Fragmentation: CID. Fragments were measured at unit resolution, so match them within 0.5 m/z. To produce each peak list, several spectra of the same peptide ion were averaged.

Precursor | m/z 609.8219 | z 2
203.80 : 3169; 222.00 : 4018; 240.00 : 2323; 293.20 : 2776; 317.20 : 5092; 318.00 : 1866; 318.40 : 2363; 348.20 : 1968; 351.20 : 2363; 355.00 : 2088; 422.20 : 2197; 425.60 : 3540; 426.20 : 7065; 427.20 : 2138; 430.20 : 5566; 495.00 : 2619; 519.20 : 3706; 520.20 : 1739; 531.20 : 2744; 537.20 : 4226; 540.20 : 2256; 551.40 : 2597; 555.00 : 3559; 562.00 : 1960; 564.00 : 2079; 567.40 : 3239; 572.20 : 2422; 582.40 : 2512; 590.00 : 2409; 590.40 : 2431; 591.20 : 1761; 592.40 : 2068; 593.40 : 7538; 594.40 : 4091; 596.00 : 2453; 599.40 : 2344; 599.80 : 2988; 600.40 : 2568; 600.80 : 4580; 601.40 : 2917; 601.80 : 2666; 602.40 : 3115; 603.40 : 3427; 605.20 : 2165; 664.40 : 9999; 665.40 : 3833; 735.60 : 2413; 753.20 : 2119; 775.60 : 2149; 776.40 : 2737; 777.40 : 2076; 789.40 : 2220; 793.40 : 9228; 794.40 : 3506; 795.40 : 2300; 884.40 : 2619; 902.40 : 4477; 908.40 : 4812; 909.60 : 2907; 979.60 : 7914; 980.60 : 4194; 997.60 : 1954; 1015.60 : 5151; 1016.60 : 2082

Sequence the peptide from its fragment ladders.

The precursor, m/z 609.8219 with charge state 2+, has neutral mass 1217.629 Da.

Reading from the C-terminal end, the y series starts at water plus a proton (19.018):
y 317.20: +298.18 = an unassigned stretch
y 430.20: +113.00 = L/I
y 593.40: +163.20 = Y
y 664.40: +71.00 = A
y 793.40: +129.00 = E
y 908.40: +115.00 = D
y 979.60: +71.20 = A
Remainder from the last y ion to MH+: 239.04 = an unassigned stretch

b ladder, read from the N-terminal end, beginning with a proton (1.007):
b 240.00: +238.99 = an unassigned stretch
b 426.20: +186.20 = a mass that would fit W, or A + D, or E + G, or S + V
b 789.40: +363.20 = an unassigned stretch
b 902.40: +113.00 = L/I
b 1015.60: +113.20 = L/I
Last b -> MH+ - H2O (whole peptide): 185.03 = a mass that would fit A + N, or G + K/Q

Combined: <gap 238.99>ADEAYLL<gap 185.03>. These steps give only the mass of each gap. Leu and Ile weigh the same, so both are written L.

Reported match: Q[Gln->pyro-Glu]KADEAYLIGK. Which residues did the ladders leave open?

238.99 Da is Q[Gln->pyro-Glu]K, whose residues add up to 239.127.
185.03 Da is GK, whose residues add up to 185.116.
The peptide's calculated mass is 1217.629 Da.

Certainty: 0.99
Fragment assignments: 664.40 (y6) | 793.40 (y7) | 979.60 (y9) | 593.40 (y5) | 426.20 (b4) | 430.20 (y4) | 1015.60 (b9) | 317.20 (y3) | 908.40 (y8) | 600.80 (precursor-18^2) | 902.40 (b8) | 537.20 (b5-18 or b10^2) | 980.60 (y9 isotope) | 665.40 (y6 isotope) | 794.40 (y7 isotope) | 909.60 (y8 isotope) | 293.20 (b3-18) | 776.40 (y7-17) | 884.40 (b8-18) | 240.00 (b2) | 789.40 (b7) | 427.20 (b4 isotope) | 1016.60 (b9 isotope) | 997.60 (b9-18)